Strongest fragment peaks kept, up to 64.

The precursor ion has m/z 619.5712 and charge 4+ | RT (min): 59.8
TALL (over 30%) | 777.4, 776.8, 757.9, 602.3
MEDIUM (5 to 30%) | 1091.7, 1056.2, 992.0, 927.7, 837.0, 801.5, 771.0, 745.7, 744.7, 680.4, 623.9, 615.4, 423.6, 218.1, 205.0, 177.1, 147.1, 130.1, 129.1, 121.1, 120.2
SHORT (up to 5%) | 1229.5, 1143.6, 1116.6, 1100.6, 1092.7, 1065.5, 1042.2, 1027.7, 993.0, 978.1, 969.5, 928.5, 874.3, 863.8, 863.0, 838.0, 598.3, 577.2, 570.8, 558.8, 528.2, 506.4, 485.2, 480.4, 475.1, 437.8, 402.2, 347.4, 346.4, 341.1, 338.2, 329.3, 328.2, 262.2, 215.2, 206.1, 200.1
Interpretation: FGGNEK[Acetyl]QALELPRELFEEQAK
Confidence in the match: about even, 55%
Alternative assignments: [Acetyl]-FGGNEKQALELPRELFEEQAK (less likely, 5%)
Positional isomers that this scan does not fully resolve.
Observed mass: 2474.256 Da
Fragment ions (best match): Imm-F = 120.2; y1-18 = 129.1; y1 = 147.1; a2 = 177.1; y2-18 = 200.1; b2 = 205.0; y2 = 218.1; b3 = 262.2; y3 = 346.4; b7^2 = 402.2; b8^2 = 437.8; y4 = 475.1; y10^2 = 623.9; y11^2 = 680.4; y12^2 = 744.7; y19^3 = 757.9; y20^3 = 776.8; b20^3 = 777.4; y13^2 = 801.5; y14^2 = 837.0; b15^2 = 863.0; b8 = 874.3; b16-18^2 = 927.7; b9-18 = 969.5; b17-18^2 = 992.0; b18^2 = 1065.5; b10 = 1116.6

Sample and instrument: The proteins were cleaved with trypsin. Fragment spectra were generated by HCD and measured on Orbitrap Fusion. Fragment tolerance: 0.5 m/z.